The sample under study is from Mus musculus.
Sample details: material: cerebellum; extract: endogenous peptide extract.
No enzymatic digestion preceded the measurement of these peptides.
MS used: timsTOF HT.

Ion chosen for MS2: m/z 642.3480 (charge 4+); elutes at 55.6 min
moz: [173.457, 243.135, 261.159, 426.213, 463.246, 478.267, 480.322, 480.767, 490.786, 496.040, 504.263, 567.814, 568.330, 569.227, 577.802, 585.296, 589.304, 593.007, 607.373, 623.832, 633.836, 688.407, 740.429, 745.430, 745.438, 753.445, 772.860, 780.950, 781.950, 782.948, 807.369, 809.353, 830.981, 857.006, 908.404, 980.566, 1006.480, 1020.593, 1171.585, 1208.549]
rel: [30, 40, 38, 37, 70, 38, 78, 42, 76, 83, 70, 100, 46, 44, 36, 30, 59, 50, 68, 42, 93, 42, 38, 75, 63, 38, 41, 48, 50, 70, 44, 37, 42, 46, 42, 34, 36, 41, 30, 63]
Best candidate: KHINLFLNPGILEAVTMQHIFM
Confidence: 60%
Precursor neutral mass: 2565.363 Da
Peaks accounted for:
y8	1006.480
b6	753.445
b8 +LN	980.566
b8²⁺	490.786
b10²⁺ +PG	567.814
b13²⁺ +ILE	745.430
b14²⁺ +A	780.950